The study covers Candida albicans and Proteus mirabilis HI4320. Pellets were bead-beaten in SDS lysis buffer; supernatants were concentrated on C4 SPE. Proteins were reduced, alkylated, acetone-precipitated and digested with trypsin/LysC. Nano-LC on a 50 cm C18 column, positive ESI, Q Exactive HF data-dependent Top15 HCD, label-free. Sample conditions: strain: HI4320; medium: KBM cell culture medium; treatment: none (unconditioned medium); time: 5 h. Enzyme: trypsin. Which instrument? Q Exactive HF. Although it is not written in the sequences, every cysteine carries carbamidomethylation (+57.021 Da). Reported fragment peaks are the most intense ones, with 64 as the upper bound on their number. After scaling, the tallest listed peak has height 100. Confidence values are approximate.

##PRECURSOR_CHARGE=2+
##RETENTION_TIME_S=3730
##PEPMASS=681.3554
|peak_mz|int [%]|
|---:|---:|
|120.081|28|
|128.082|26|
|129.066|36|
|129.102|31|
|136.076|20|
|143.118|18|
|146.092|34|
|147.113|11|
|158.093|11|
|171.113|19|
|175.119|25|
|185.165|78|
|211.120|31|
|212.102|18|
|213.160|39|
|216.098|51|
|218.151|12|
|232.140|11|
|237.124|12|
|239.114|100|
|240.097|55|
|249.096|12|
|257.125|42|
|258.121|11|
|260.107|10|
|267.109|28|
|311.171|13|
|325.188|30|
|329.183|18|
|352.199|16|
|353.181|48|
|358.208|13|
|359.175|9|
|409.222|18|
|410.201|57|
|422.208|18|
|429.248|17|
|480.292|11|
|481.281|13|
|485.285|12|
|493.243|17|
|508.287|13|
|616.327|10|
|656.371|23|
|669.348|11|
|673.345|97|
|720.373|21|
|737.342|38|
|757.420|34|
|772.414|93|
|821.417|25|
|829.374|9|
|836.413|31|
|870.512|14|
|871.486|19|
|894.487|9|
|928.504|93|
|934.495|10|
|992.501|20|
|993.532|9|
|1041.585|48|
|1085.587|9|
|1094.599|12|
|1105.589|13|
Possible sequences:
#1 QQIGVVGM[Oxidation]AVMGR, 70%
#2 QQIGVVGMAVM[Oxidation]GR, 30%
Too few site-determining ions to place the modification firmly.
Neutral mass: 1360.696 Da
Assignments (best match):
175.119,y1
232.140,y2
737.342,y7
836.413,y8
992.501,y10
1105.589,y11
257.125,b2
158.093,y1-17
616.327,y6-64
673.345,y7-64
772.414,y8-64
871.486,y9-64
928.504,y10-64
1041.585,y11-64
239.114,b2-18
240.097,b2-17
352.199,b3-18
353.181,b3-17
409.222,b4-18
410.201,b4-17
508.287,b5-18
359.175,int AVMG
Probable second peptide in the scan: VISQLTGGLAGM[Oxidation]AK (2+), giving y1 147.113, b2 213.160, y2 218.151, y4 422.208, y5 493.243, y8 720.373, y9 821.417